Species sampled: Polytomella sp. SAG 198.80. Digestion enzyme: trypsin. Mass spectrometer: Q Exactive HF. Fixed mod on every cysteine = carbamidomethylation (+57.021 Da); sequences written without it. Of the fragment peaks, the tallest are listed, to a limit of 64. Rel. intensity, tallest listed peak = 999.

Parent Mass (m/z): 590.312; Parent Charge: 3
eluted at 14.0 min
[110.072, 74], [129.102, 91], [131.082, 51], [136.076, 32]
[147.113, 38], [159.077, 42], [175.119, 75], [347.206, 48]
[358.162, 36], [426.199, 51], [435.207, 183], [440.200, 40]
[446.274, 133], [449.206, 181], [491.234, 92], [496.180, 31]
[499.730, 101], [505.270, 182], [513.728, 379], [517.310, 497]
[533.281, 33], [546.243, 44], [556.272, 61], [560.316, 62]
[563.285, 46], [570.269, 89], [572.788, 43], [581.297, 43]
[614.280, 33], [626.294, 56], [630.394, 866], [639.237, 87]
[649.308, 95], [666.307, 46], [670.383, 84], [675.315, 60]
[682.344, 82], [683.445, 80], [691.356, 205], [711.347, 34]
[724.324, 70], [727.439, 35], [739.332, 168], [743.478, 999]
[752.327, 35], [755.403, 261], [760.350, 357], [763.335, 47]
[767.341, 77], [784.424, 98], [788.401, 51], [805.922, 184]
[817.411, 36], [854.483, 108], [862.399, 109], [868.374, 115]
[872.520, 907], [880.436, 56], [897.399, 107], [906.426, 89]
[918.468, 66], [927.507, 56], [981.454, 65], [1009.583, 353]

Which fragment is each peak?
y1 +R 175.12, y3 +TA 347.21, y4 +V 446.27, y5 +A 517.31, y6 +L 630.39, y7 +I 743.48, y8 +E 872.52, y9 +H 1009.58, y12++ +DEQ 691.36, y13++ +K 755.40, y14++ +T 805.92, b2 +SA 159.08, b7 760.35, b8 +H 897.40, b8++ 449.21, b9++ +E 513.73, b10++ +I 570.27, y10-H2O++ 560.32, y12-H2O++ 682.34, b6-H2O 614.28, b8-H2O++ 440.20, a2 131.08, Imm-H 110.07

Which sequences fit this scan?
* SATKDEQHEILAVTAR - 99%

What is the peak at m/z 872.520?
At m/z 872.520: y8, corresponding to the last 8 residues (EILAVTAR), charge 1+.